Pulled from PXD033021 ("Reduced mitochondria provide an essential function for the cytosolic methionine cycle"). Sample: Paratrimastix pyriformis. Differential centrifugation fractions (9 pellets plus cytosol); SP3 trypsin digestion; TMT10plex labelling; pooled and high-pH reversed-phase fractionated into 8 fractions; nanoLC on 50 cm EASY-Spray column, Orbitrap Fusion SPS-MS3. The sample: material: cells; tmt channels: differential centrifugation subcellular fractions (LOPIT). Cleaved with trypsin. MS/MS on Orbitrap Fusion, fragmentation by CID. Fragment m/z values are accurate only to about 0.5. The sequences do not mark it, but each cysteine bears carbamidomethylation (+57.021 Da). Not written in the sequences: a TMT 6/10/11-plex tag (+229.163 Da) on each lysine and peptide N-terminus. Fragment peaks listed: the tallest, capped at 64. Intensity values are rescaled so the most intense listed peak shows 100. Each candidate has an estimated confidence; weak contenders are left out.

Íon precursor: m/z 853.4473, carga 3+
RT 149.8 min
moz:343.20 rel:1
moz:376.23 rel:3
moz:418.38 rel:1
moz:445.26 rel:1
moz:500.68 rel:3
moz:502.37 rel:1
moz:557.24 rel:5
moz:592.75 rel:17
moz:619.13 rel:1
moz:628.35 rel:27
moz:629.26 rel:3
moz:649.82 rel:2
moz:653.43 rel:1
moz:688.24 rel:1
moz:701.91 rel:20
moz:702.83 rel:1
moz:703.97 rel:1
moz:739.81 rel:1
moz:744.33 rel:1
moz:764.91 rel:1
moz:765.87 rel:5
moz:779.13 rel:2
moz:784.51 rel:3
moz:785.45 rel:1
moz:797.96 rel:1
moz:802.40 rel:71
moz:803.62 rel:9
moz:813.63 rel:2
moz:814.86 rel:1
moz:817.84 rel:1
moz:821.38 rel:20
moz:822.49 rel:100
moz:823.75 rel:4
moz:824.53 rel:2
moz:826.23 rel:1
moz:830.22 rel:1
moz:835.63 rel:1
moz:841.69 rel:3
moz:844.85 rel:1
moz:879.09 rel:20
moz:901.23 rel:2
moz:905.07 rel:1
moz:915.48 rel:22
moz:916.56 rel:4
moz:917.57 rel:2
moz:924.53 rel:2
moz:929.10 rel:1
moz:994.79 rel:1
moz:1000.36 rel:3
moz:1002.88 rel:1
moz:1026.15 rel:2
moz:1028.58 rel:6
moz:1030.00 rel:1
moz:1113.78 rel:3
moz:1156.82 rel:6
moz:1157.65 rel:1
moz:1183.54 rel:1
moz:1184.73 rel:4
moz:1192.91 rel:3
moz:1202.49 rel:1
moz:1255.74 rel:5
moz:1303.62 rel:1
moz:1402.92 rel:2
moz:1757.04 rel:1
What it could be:
1. NNQEGEVLAAFQLLPMEQAAR (0.99)
Mods: only the fixed ones
Precursor mass error: +1.5 ppm
Matched intensity: 80%
Protein's organism: Paratrimastix pyriformis
Precursor neutral mass: 2557.320 Da
Order not shown by the fragments: N1-E6, P15-A20
Fragment annotation:
822.49  b13(2+)
802.40  y7
628.35  b10(2+)
915.48  y8
821.38  y15-NH3(2+)
879.09  b14(2+)
701.91  b11(2+)
592.75  b9(2+)
1028.58  y9
1255.74  b10
765.87  b12(2+)
1184.73  b9
916.56  y8+i
1113.78  b8
1000.36  b7
1192.91  b20(2+)
784.51  y7-H2O
901.23  b6
813.63  b13-H2O(2+)
1402.92  b11
1757.04  b14
785.45  y7-H2O+i